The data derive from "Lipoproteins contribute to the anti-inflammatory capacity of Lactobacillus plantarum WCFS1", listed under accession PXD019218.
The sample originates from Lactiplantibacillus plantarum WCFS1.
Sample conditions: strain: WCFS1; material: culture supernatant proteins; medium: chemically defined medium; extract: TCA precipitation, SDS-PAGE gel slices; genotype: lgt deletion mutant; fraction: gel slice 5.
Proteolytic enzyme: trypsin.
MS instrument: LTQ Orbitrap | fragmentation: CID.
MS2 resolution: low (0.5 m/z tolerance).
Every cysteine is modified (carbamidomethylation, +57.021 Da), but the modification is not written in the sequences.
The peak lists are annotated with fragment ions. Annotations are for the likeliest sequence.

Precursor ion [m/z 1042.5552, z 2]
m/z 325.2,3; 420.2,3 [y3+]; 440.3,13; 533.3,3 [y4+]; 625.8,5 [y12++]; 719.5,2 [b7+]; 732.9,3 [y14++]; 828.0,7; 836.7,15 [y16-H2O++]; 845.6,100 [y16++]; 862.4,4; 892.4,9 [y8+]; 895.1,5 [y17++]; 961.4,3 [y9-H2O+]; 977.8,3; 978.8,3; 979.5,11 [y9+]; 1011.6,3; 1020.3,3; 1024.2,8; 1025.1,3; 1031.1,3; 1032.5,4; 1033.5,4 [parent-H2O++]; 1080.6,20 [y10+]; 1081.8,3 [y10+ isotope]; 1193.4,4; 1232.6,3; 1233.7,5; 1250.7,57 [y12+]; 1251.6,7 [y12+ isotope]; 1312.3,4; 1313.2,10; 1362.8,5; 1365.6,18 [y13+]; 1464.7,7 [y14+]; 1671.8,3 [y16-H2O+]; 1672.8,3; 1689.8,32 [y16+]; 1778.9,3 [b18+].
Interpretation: [-17.0265]-QALVPQVDGLTSGSSKLNMR 99%
Source protein: Lipoprotein (lp_1812, F9UPF5) | Protein positions: 103-122 | Organism: Lactiplantibacillus plantarum | Order taken from the database: Q1-L3, P5-Q6, G9-L10, G13-K16, M19-R20